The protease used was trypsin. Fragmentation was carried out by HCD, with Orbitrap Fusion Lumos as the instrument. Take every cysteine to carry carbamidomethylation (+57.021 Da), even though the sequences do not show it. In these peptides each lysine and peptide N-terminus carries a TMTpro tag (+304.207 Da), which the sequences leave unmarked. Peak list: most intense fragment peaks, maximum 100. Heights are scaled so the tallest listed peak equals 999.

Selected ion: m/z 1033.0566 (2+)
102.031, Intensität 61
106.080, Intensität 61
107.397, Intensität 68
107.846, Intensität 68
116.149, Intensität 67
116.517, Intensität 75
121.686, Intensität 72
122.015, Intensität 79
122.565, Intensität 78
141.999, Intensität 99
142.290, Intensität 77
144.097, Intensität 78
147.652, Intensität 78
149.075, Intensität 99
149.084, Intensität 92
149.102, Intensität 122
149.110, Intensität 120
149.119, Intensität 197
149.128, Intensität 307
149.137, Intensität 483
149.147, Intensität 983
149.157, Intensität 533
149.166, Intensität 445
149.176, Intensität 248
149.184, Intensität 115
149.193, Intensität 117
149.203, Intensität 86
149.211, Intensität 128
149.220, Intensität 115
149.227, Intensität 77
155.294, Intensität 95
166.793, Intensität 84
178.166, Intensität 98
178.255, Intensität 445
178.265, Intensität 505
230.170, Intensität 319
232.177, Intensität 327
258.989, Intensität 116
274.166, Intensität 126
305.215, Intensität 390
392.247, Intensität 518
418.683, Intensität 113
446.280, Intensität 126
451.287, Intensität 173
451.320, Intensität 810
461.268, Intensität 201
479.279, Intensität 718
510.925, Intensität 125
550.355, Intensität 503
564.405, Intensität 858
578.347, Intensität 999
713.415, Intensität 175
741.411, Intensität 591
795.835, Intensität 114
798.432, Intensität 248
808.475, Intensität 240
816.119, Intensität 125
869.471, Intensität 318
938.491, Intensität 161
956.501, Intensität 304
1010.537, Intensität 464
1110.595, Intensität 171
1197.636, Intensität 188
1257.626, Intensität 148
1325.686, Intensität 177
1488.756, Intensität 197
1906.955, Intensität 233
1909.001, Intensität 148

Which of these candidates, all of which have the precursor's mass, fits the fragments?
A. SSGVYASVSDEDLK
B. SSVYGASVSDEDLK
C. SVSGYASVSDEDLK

B
Matched b and y ion counts: 10 for A, 12 for B and 10 for C.

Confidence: 0.99
Annotated peaks: 451.320 [y(1)], 564.405 [y(2)], 808.475 [y(4)], 1010.537 [y(6)], 392.247 [b(1)], 479.279 [b(2)], 578.347 [b(3)], 741.411 [b(4)], 798.432 [b(5)], 869.471 [b(6)], 956.501 [b(7)], 1257.626 [b(10)], 461.268 [b(2)-H2O], 938.491 [b(7)-H2O], 451.287 [a(2)], 550.355 [a(3)], 713.415 [a(4)], 305.215 [cleaved tag]